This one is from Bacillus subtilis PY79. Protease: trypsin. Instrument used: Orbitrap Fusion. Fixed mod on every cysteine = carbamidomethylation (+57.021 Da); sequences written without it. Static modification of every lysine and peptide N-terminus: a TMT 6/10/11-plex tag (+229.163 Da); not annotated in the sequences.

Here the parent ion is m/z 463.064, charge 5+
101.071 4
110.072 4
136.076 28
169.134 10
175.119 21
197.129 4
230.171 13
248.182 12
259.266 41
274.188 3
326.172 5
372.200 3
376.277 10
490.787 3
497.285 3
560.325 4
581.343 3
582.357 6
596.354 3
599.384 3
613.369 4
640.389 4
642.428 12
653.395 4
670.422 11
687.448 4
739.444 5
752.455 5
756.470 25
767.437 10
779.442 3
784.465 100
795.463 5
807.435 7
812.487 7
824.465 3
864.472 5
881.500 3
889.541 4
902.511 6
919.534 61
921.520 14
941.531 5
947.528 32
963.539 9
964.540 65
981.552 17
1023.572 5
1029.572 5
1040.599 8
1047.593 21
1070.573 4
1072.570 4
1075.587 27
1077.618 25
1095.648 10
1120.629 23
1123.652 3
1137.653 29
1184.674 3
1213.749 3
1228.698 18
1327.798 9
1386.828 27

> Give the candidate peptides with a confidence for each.
RVGGANYQVPVEVRPERR - 99%

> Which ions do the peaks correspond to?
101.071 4 immonium Q
110.072 4 ?
136.076 28 immonium Y
169.134 10 ?
175.119 21 y1
197.129 4 ?
230.171 13 tag ion
248.182 12 ?
259.266 41 ?
274.188 3 ?
326.172 5 internal-PVE
372.200 3 ?
376.277 10 ?
490.787 3 ?
497.285 3 ?
560.325 4 y9-H2O++
581.343 3 internal-PVEVR
582.357 6 b4-NH3
596.354 3 ?
599.384 3 b4
613.369 4 ?
640.389 4 ?
642.428 12 a5
653.395 4 b5-NH3
670.422 11 b5
687.448 4 ?
739.444 5 ?
752.455 5 ?
756.470 25 a6
767.437 10 b6-NH3
779.442 3 ?
784.465 100 b6
795.463 5 y6-NH3
807.435 7 ?
812.487 7 y6
824.465 3 ?
864.472 5 ?
881.500 3 ?
889.541 4 ?
902.511 6 ?
919.534 61 a7
921.520 14 ?
941.531 5 y7
947.528 32 b7
963.539 9 ?
964.540 65 ?
981.552 17 ?
1023.572 5 y8-NH3
1029.572 5 ?
1040.599 8 y8
1047.593 21 a8
1070.573 4 ?
1072.570 4 ?
1075.587 27 b8
1077.618 25 ?
1095.648 10 ?
1120.629 23 y9-NH3
1123.652 3 ?
1137.653 29 y9
1184.674 3 ?
1213.749 3 ?
1228.698 18 ?
1327.798 9 ?
1386.828 27 ?

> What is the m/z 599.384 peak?
Peak m/z 599.384 -> b4: the first 4 residues (RVGG), charge 1+.

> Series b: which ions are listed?
b4, b5, b6, b7 and b8.